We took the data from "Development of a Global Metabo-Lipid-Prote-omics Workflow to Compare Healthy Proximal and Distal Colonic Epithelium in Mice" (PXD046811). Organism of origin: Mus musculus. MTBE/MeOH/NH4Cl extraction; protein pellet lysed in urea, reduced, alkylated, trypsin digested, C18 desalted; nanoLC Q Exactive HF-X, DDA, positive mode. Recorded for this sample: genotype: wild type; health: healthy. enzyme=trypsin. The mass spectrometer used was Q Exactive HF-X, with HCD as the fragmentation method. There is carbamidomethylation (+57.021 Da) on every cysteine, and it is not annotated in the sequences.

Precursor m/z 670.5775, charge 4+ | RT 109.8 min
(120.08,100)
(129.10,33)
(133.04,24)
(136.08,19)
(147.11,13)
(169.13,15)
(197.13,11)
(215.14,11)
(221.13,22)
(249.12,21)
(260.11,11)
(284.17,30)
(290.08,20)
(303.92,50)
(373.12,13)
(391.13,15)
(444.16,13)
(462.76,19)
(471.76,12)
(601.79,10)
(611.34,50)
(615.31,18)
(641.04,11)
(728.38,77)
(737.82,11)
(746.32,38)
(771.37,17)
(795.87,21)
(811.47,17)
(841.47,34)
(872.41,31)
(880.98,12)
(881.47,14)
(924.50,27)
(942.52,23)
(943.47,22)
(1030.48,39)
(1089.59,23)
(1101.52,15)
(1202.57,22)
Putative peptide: KIEDELITFVCETASATCPMVHK
ID confidence: 99%
Calculated monoisotopic mass: 2678.2754 Da; Precursor error: +2.0 ppm; Explained intensity: 82%; From protein: Collagen alpha-1(XIV) chain (Col14a1, Q80X19); Position in protein: 1201-1223; Species: Mus musculus; Order taken from the database: K1-E5, C11-E12, S15-A16, P19-V21
Peak labels: [(120.08, "immonium F"), (129.10, "y1-H2O+"), (133.04, "immonium C(cam)"), (147.11, "y1+"), (197.13, "int. IT-H2O"), (215.14, "int. IT"), (221.13, "int. TF-CO"), (249.12, "int. TF"), (260.11, "int. VC"), (284.17, "y2+"), (290.08, "int. CE"), (373.12, "int. CET-H2O"), (391.13, "int. CET"), (462.76, "b8-H2O++"), (471.76, "b8++"), (601.79, "y11++"), (611.34, "y5+"), (615.31, "b5+"), (728.38, "b6+"), (737.82, "y13-NH3++"), (746.32, "y13++"), (771.37, "y6+"), (795.87, "y14++"), (841.47, "b7+"), (872.41, "y7+"), (924.50, "b8-H2O+"), (942.52, "b8+"), (1030.48, "y9+"), (1089.59, "b9+"), (1101.52, "y10+"), (1202.57, "y11+")]